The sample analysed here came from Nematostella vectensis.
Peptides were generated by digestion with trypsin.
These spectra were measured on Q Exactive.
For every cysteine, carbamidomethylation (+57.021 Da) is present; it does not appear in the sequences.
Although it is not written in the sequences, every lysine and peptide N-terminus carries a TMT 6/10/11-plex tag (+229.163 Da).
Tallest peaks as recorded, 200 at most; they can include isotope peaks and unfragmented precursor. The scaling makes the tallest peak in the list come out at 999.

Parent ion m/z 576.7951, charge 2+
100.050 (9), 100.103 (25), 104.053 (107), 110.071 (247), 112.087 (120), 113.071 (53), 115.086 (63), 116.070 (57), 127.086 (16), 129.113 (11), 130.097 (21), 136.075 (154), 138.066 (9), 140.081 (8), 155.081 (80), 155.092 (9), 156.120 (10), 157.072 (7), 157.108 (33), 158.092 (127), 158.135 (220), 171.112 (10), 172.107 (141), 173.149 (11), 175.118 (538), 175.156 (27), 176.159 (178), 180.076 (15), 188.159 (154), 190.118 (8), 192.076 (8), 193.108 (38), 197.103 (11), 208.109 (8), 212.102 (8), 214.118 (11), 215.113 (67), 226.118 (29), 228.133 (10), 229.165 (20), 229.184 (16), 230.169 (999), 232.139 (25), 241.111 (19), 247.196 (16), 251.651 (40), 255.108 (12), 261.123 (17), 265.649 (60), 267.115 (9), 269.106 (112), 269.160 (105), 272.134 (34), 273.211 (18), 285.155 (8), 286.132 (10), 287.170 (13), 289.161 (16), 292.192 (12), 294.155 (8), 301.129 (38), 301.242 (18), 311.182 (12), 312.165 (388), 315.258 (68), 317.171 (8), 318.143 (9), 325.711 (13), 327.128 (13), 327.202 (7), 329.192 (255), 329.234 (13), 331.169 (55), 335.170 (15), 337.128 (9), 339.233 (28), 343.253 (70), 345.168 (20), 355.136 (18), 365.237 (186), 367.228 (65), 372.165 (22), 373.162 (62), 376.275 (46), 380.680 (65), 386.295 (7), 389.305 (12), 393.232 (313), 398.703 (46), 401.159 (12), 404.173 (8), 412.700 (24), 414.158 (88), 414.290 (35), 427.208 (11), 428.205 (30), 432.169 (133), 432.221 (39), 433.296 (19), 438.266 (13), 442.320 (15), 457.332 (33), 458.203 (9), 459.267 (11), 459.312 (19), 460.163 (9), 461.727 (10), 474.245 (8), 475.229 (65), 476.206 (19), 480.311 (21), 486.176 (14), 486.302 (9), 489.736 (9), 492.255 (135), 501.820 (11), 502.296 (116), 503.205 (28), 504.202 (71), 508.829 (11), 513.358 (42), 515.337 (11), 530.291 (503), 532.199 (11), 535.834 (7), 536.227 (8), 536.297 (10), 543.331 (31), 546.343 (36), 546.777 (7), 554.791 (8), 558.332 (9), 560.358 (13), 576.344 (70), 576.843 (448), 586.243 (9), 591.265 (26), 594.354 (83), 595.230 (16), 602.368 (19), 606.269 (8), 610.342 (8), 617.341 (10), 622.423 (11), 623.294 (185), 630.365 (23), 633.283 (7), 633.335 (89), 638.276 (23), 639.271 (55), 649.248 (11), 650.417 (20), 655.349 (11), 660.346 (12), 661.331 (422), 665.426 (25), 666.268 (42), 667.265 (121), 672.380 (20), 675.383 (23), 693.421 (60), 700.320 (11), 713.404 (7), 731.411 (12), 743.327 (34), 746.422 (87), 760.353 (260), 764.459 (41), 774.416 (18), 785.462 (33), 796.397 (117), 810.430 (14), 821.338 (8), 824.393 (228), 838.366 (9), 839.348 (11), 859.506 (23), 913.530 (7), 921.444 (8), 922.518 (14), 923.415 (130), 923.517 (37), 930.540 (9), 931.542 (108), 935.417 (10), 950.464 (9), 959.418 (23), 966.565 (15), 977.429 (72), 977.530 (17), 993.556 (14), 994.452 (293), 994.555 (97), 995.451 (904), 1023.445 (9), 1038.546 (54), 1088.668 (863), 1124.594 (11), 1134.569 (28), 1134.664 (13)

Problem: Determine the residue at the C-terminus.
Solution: That is arginine (R).

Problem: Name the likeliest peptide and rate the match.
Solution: YHMYPGR
Reliability: firm

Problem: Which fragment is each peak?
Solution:
M immonium 104.053
H immonium 110.071
R-17 immonium 112.087
R immonium 129.113
Y immonium 136.075
y1-18 157.108
y1-17 158.092
y1 175.118
y2-17 215.113
tag ion 230.169
y2 232.139
y3-18 311.182
y3-17 312.165
int(YPG) 318.143
y3 329.192
a1 365.237
y6-17(2+) 372.165
y6(2+) 380.680
b1 393.232
b4(2+) 412.700
int(HMY) 432.169
y4-18 474.245
y4-17 475.229
b6(2+) 489.736
y4 492.255
a2 502.296
b2 530.291
y5-17 606.269
y5 623.294
a3 633.335
b3 661.331
y6-17 743.327
y6 760.353
a4 796.397
b4 824.393
b5 921.444